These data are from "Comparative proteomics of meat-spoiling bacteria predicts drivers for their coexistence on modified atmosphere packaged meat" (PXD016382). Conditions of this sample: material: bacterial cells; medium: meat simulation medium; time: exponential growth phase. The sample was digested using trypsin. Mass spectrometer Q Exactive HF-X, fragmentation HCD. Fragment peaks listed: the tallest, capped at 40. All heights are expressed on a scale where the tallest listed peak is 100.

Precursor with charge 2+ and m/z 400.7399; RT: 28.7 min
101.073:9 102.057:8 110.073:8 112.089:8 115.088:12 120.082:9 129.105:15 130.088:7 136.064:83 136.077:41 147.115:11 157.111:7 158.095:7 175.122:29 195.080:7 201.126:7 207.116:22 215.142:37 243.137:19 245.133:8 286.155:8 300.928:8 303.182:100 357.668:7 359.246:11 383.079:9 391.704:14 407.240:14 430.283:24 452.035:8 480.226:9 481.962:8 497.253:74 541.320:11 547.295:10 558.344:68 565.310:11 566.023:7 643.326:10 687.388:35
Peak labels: imm Q 101.073 | imm E 102.057 | imm R-NH3 112.089 | y(1)-H2O 157.111 | y(1)-NH3 158.095 | y(1) 175.122 | a(2) 215.142 | b(2) 243.137 | y(3) 359.246 | y(4) 430.283 | y(5)-NH3 541.320 | y(5) 558.344 | y(6) 687.388
Best hit: IEQAALR, probability 0.99
Modified residues: none
Molecular formula: C34H61N11O11
Calculated monoisotopic mass: 799.4552 Da
Explained intensity: 34%
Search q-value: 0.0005
From protein: DNA-binding protein (BTBSAS_70005, A0A1D2K0J5)
Protein positions: 66-72
Organism: Brochothrix thermosphacta
Precursor neutral mass: 799.465 Da